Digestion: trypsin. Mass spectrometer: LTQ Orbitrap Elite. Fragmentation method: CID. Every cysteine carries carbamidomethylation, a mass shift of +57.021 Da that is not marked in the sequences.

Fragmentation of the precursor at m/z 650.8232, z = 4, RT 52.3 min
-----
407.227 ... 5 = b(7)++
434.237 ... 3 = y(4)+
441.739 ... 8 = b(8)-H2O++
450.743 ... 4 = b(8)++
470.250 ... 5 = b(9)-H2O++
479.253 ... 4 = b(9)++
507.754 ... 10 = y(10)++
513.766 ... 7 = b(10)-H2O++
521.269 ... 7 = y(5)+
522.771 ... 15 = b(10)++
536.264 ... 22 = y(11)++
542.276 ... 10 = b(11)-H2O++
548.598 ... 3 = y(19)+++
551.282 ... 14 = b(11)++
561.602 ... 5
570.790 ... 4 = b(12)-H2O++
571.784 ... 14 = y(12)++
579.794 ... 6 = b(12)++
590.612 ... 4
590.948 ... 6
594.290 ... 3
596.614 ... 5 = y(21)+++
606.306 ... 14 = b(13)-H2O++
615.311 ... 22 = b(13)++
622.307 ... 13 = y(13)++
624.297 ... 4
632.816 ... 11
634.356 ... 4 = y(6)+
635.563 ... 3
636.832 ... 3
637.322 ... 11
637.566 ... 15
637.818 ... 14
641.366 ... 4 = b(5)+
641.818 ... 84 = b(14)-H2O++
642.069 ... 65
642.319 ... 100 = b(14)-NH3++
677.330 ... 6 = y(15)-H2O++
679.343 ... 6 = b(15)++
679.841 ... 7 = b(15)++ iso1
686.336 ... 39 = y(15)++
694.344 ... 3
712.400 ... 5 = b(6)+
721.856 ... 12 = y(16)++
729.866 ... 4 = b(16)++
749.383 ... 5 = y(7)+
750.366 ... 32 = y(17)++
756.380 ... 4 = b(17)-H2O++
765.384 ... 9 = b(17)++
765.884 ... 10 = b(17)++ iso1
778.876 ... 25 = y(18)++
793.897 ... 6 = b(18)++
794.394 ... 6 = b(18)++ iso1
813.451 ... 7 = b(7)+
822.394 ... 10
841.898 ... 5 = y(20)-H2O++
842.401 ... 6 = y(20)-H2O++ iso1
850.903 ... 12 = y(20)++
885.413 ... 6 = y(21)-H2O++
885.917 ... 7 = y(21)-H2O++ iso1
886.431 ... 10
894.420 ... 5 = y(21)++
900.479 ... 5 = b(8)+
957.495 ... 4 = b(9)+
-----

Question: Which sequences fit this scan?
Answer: ERLLEATSGSGGAAGTAGGAHDLSSTAR (confidence 0.99)

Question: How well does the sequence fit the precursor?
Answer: m/z calculated: 650.8219. Resulting error: +1.9 ppm.

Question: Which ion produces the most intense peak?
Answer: It is b(14)-NH3++ at m/z 642.319: the first 14 residues (ERLLEATSGSGGAA), charge 2+ after loss of ammonia.

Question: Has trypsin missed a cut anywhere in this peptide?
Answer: The enzyme failed to cut after R2, giving a count of 1.